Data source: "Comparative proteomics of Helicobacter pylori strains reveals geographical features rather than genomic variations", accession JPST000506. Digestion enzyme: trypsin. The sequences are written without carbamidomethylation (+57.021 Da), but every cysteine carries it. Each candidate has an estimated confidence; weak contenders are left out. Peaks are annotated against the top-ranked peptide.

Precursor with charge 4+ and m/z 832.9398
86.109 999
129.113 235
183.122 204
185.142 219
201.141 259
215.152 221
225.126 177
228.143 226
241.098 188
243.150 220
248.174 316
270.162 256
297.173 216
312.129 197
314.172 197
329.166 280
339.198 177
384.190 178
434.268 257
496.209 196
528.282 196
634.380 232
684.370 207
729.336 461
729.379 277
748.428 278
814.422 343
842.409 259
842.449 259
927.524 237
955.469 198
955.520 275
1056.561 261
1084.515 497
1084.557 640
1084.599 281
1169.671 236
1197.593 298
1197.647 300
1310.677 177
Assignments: 434.268 [y4], 634.380 [y6], 748.428 [y7], 528.282 [b4], 729.336 [b6], 842.449 [b7], 955.520 [b8], 1084.557 [b9], 1197.647 [b10], 927.524 [a8], 1056.561 [a9], 1169.671 [a10], 314.172 [internal EAL], 129.113 [Imm-R]
Rank 1: ERLESNLLELLQEALASLNDSELNSLSVTK 0.90
Elemental formula: C142H242N38O53; Explained intensity: 37%; Neutral mass: 3327.730 Da; Order taken from the database: E1-E4, S5-N6, L11-L23, S25-L26, S27-K30